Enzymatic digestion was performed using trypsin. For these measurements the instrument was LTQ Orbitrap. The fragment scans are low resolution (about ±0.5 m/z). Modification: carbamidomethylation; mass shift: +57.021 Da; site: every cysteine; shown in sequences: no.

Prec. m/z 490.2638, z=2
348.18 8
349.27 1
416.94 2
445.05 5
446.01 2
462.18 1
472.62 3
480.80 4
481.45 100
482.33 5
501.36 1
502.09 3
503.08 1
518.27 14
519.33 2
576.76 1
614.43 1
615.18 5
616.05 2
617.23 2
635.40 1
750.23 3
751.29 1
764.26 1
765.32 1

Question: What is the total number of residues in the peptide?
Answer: 9 residues in total.

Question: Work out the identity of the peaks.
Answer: y(3) (348.18); y(5) (518.27); b(4)-17 (445.05); b(5)-17 (502.09); b(6)-17 (615.18); p-18^2 (481.45); b(4)-17 iso1 (446.01); b(5)-17 iso1 (503.08); b(6)-17 iso1 (616.05)

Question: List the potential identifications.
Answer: QSFVGLSNK
Conf.: 99%

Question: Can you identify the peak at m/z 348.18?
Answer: The ion at m/z 348.18 is y(3), corresponding to the last 3 residues (SNK), charge 1+.